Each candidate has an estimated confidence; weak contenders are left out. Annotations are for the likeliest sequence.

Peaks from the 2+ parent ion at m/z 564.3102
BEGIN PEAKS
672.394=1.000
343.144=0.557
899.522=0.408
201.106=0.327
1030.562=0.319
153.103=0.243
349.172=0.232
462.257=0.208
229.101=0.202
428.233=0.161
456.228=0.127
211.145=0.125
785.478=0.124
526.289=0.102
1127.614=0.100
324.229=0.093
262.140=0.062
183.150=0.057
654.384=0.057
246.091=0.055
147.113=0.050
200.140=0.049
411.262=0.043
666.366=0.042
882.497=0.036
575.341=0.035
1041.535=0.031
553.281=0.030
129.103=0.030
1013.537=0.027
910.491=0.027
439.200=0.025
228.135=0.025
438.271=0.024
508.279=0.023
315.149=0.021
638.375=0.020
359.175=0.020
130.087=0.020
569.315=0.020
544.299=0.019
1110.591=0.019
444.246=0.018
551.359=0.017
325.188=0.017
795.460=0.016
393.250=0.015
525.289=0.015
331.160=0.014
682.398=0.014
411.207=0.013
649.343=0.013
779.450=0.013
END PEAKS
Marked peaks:
| m/z | ion |
|---|---|
| 672.394 | y6 |
| 343.144 | b3 |
| 899.522 | y8 |
| 201.106 | a2 |
| 1030.562 | y9 |
| 349.172 | y3 |
| 462.257 | y4 |
| 229.101 | b2 |
| 428.233 | a4 |
| 456.228 | b4 |
| 211.145 | internal IP |
| 785.478 | y7 |
| 526.289 | internal PLISD |
| 1127.614 | p |
| 324.229 | internal IPL |
| 262.140 | y2 |
| 183.150 | internal IP-CO |
| 654.384 | y6-H2O |
| 246.091 | internal MN |
| 147.113 | y1 |
| 200.140 | internal NI-CO |
| 411.262 | internal PLIS |
| 666.366 | b6 |
| 882.497 | y8-NH3 |
| 575.341 | y5 |
| 553.281 | b5 |
| 129.103 | y1-H2O |
| 1013.537 | y9-NH3 |
| 439.200 | b4-NH3 |
| 228.135 | internal NI |
| 438.271 | internal NIPL |
| 315.149 | a3 |
| 638.375 | a6 |
| 359.175 | internal MNI |
| 130.087 | y1-NH3 |
| 444.246 | y4-H2O |
| 325.188 | internal NIP |
| 525.289 | a5 |
| 331.160 | y3-H2O |
| 649.343 | b6-NH3 |
| 779.450 | b7 |
Top candidate: PMNIPLISDK
Posterior probability: 0.50
Next best: PMNIPIISDK (0.50)
Mass alone cannot separate the I and L versions.
Precursor neutral mass: 1126.606 Da

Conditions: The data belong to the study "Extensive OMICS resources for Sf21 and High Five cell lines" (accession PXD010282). The study covers Spodoptera frugiperda and Trichoplusia ni. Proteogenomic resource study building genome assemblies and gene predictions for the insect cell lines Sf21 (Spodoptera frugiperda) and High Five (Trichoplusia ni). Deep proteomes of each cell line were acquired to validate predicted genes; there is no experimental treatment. Experimental condition: strain: High Five; material: cells; extract: tryptic peptides, high pH reversed-phase prefractionated; method: MaxQuant Andromeda peak list, HCD FTMS. Peptides were produced with trypsin as the protease. Where isotope peaks gave a fragment's charge, it was converted to its singly charged m/z.